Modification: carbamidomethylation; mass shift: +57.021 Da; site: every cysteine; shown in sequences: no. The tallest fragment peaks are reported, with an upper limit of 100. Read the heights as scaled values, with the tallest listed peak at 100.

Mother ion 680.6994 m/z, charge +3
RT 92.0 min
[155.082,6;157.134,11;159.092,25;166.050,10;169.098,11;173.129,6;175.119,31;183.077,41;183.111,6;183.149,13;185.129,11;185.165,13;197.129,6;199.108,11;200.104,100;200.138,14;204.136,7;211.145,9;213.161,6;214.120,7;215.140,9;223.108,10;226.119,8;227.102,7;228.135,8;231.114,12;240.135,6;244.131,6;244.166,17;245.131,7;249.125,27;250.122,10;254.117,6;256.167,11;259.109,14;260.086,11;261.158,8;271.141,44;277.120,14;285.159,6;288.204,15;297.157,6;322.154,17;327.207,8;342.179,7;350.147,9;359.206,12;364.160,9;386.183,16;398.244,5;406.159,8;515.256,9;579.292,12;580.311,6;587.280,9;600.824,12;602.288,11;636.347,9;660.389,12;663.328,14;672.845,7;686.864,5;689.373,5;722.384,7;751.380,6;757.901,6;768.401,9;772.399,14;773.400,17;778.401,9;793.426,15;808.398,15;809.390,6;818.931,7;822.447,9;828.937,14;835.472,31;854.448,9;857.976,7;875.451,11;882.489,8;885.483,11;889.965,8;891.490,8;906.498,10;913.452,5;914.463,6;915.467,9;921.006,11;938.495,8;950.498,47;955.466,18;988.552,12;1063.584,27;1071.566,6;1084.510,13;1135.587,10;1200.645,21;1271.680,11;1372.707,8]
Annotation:
175.119 y1 +R
288.204 y2 +L
580.311 y4 +YE
835.472 y7 +AAL
950.498 y8 +N[Deamidated]
1063.584 y9 +L
1200.645 y10 +H
600.824 y10^2
1271.680 y11 +A
636.347 y11^2
686.864 y12^2 +T
722.384 y13^2 +A
757.901 y14^2 +A
793.426 y15^2 +A
828.937 y16^2 +A
885.483 y17^2 +L
921.006 y18^2 +A
200.104 b2 +AQ
271.141 b3 +A
183.077 b2-NH3
254.117 b3-NH3
822.447 b10-H2O
214.120 int. AAA
226.119 int. AAT-H2O
244.131 int. AAT
256.167 int. ALA
285.159 int. AAAA
327.207 int. ALAA
Best hit: AQALAAAATAHLN[Deamidated]AALYELR (prob. 99%)
Mods: deamidation on N13; Theoretical neutral mass: 2039.0800 Da; Precursor mass error: -1.8 ppm; Explained intensity: 42%; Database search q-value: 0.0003; Neutral mass: 2039.076 Da

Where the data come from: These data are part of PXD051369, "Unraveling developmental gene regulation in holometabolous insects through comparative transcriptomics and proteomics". Origin (species): Bombyx mori. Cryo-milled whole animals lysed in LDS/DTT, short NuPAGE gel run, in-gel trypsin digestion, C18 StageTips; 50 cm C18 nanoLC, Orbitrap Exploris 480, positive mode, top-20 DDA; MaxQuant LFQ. The sample: material: whole animal; time: pupa, day 3 post-pupation; stage: pupa. Proteolysis was carried out with trypsin. Spectra were acquired by HCD fragmentation; the instrument was Orbitrap Exploris 480.